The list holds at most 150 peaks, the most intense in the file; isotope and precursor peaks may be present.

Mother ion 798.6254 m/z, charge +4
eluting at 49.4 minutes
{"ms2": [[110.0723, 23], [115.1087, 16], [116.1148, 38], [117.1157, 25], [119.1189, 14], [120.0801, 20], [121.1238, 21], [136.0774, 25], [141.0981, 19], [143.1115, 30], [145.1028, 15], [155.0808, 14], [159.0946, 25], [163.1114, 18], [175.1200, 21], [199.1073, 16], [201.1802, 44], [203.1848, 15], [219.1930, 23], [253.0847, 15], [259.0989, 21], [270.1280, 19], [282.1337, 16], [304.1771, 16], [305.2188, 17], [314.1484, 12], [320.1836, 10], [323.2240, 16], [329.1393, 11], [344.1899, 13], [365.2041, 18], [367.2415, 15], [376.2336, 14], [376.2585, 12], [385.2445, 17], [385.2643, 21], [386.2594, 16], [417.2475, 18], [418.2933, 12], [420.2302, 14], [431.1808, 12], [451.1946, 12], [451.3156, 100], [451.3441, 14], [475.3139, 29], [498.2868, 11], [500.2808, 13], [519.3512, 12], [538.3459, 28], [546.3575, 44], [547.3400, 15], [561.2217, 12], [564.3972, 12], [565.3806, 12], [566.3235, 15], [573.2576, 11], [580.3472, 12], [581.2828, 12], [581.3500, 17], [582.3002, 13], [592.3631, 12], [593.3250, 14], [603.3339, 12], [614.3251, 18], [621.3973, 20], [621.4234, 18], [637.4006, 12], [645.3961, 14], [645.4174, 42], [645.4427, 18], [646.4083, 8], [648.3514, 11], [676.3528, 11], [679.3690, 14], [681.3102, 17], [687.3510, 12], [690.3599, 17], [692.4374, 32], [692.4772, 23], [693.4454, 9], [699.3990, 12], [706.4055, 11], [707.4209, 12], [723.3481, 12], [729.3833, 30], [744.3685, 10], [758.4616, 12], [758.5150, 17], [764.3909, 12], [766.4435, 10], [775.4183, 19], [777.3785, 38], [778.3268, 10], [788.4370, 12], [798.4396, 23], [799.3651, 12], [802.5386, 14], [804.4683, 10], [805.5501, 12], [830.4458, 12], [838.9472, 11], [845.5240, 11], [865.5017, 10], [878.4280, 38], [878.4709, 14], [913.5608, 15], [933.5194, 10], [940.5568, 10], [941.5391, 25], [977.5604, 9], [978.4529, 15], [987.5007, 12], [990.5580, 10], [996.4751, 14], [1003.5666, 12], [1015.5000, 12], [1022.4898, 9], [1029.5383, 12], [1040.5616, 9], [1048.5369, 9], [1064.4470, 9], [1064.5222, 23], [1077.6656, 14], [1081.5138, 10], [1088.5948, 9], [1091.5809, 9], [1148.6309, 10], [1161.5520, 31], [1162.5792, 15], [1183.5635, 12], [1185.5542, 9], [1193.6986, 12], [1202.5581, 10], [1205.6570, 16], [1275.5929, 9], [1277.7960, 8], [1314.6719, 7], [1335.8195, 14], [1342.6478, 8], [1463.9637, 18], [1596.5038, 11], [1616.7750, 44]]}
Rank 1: (itraq8)-WTHLVNEDTTDWNNPWTYNDPLR
Confidence in the match: 0.90
Matched intensity: 21%; Backbone bonds with an ion: 11 of 22; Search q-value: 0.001
Peak annotations: 110.0723 (immonium H), 115.1087 (tag reporter), 116.1148 (tag reporter), 117.1157 (tag reporter), 119.1189 (tag reporter), 136.0774 (immonium Y), 159.0946 (immonium W), 175.1200 (y1), 365.2041 (b3²⁺), 367.2415 (y3-H2O), 500.2808 (y4), 581.2828 (y9²⁺), 614.3251 (y5), 729.3833 (b3), 777.3785 (y6), 878.4280 (y7), 941.5391 (b5), 1064.5222 (y8), 1161.5520 (y9), 1275.5929 (y10), 1616.7750 (b11)

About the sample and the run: Sample: Arachis hypogaea. Sample details: run type: fraction series; material: shell; extract: high-pH reversed-phase peptide fraction; itraq channels: mixed treatment conditions. Enzyme: trypsin. Spectra were acquired on TripleTOF 5600.